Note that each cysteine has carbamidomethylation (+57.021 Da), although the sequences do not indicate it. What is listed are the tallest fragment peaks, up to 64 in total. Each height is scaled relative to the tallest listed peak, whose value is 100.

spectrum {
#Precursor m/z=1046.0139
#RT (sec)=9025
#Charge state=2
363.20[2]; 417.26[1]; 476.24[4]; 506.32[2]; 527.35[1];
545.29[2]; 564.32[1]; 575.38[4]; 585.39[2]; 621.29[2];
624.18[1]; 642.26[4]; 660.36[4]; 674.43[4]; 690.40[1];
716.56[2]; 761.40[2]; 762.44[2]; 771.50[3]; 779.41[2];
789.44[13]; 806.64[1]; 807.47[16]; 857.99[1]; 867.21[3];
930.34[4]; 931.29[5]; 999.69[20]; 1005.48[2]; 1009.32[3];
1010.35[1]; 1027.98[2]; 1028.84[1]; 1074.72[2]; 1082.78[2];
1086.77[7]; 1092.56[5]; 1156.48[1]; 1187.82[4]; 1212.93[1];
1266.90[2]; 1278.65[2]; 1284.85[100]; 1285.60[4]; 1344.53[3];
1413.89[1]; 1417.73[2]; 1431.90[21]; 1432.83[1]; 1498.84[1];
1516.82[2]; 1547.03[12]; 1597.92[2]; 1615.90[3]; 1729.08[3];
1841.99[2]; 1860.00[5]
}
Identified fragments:
mz,ion
476.24,y4
575.38,y5 +V
674.43,y6 +V
999.69,y9 +PLD
1086.77,y10 +S
1187.82,y11 +T
1284.85,y12 +P
1431.90,y13 +F
716.56,y13++
1547.03,y14 +D
867.21,y15++ +W
660.36,b6
807.47,b7 +F
1005.48,b9 +PT
1092.56,b10 +S
1417.73,b13 +PLD
1516.82,b14 +V
1615.90,b15 +V
1729.08,b16 +L
1860.00,b17 +M
771.50,y7-H2O
1413.89,y13-H2O
527.35,b5-H2O
642.26,b6-H2O
789.44,b7-H2O
1074.72,b10-H2O
1498.84,b14-H2O
1597.92,b15-H2O
1841.99,b17-H2O
1432.83,y13 iso1
Interpretation: GSVDWDFPTSPLDVVLMGR (confidence 0.99)
PTMs: none
Elemental formula: C94H143N23O29S
Mass error: -0.5 ppm
Bonds covered: 12 of 18
From protein: Manganese transport system ATP-binding protein MntB (mntB, O34338)
Species: Bacillus subtilis
Stretches of unproven order: G1-D4, P11-D13, G18-R19

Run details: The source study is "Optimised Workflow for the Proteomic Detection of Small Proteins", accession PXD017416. Species: Bacillus subtilis subsp. subtilis str. 168. Recorded for this sample: strain: 168 trp+; material: cells; extract: trypsin digest; method: LTQ Orbitrap Elite, CID. Proteins were cut into peptides with trypsin. Note that fragmentation was by CID. Low-resolution MS/MS; allow 0.5 m/z on fragment masses.